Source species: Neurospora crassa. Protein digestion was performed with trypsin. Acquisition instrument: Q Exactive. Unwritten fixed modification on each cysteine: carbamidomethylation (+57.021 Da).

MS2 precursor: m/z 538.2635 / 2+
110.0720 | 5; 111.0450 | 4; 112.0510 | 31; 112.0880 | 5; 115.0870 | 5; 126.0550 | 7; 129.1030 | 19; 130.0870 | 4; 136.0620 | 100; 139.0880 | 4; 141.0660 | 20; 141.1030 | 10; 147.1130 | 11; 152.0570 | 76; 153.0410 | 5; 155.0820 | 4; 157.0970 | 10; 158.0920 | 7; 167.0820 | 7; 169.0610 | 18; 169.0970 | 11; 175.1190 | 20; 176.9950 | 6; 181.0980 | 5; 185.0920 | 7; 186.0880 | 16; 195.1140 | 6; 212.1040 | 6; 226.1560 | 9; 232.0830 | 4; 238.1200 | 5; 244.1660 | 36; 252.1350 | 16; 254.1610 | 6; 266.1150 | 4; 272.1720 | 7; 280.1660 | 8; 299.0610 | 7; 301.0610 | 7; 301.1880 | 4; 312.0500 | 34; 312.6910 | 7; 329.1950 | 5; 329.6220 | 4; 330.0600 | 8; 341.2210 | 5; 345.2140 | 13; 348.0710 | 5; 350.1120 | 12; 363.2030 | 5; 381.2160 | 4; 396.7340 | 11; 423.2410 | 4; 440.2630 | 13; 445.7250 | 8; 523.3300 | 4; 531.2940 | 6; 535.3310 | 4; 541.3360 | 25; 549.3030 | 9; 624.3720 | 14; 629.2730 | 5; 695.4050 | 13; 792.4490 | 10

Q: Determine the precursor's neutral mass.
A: 1074.512 Da, from (m/z − 1.00728) × 2.

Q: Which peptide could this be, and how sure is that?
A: ANPAT[Phospho]PVTPK
Posterior probability: 99%

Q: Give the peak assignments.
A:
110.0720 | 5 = ?; 111.0450 | 4 = ?; 112.0510 | 31 = ?; 112.0880 | 5 = ?; 115.0870 | 5 = ?; 126.0550 | 7 = ?; 129.1030 | 19 = y1-H2O; 130.0870 | 4 = y1-NH3; 136.0620 | 100 = ?; 139.0880 | 4 = ?; 141.0660 | 20 = ?; 141.1030 | 10 = ?; 147.1130 | 11 = y1; 152.0570 | 76 = ?; 153.0410 | 5 = ?; 155.0820 | 4 = ?; 157.0970 | 10 = ?; 158.0920 | 7 = a2; 167.0820 | 7 = ?; 169.0610 | 18 = b2-NH3; 169.0970 | 11 = ?; 175.1190 | 20 = ?; 176.9950 | 6 = ?; 181.0980 | 5 = ?; 185.0920 | 7 = ?; 186.0880 | 16 = b2; 195.1140 | 6 = ?; 212.1040 | 6 = ?; 226.1560 | 9 = y2-H2O; 232.0830 | 4 = ?; 238.1200 | 5 = ?; 244.1660 | 36 = y2; 252.1350 | 16 = ?; 254.1610 | 6 = ?; 266.1150 | 4 = b3-NH3; 272.1720 | 7 = ?; 280.1660 | 8 = ?; 299.0610 | 7 = ?; 301.0610 | 7 = ?; 301.1880 | 4 = ?; 312.0500 | 34 = ?; 312.6910 | 7 = y6-H3PO4++; 329.1950 | 5 = ?; 329.6220 | 4 = ?; 330.0600 | 8 = ?; 341.2210 | 5 = ?; 345.2140 | 13 = y3; 348.0710 | 5 = ?; 350.1120 | 12 = internal PAT[Phospho]; 363.2030 | 5 = ?; 381.2160 | 4 = ?; 396.7340 | 11 = y8-H3PO4++; 423.2410 | 4 = ?; 440.2630 | 13 = ?; 445.7250 | 8 = y8++; 523.3300 | 4 = y5-H2O; 531.2940 | 6 = ?; 535.3310 | 4 = ?; 541.3360 | 25 = y5; 549.3030 | 9 = ?; 624.3720 | 14 = y6-H3PO4; 629.2730 | 5 = ?; 695.4050 | 13 = y7-H3PO4; 792.4490 | 10 = ?